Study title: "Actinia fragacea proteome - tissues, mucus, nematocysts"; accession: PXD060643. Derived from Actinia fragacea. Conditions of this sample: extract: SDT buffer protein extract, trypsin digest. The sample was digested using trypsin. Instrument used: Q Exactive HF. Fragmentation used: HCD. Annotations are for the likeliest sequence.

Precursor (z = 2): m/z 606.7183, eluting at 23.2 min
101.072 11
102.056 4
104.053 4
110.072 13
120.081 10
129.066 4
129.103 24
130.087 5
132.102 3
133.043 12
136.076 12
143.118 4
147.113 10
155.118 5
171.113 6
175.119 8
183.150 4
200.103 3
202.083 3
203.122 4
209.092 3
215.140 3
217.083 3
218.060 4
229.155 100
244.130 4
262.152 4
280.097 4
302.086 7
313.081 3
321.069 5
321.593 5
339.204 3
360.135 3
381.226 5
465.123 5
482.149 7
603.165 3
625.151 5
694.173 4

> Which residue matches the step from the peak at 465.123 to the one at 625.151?
Observed difference: 160.028. Matching residue: cysteine (C) with carbamidomethylation. Residue mass: 160.031.

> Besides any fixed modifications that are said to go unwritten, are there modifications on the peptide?
Yes (carbamidomethylation on C1, carbamidomethylation on C2, carbamidomethylation on C5 and carbamidomethylation on C6).

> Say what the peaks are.
132.102 is y1+ +I | 229.155 is y2+ +P | 321.069 is b2+ +C[+57.0215]C[+57.0215] | 465.123 is b4+ +SG | 625.151 is b5+ +C[+57.0215] | 339.204 is y3-H2O+ | 133.043 is a1+ | 360.135 is internal C[+57.0215]AQ | 101.072 is Q immonium

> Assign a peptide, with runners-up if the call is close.
C[+57.0215]C[+57.0215]SGC[+57.0215]C[+57.0215]AQPI - 0.99

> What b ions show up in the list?
b2, b4 and b5.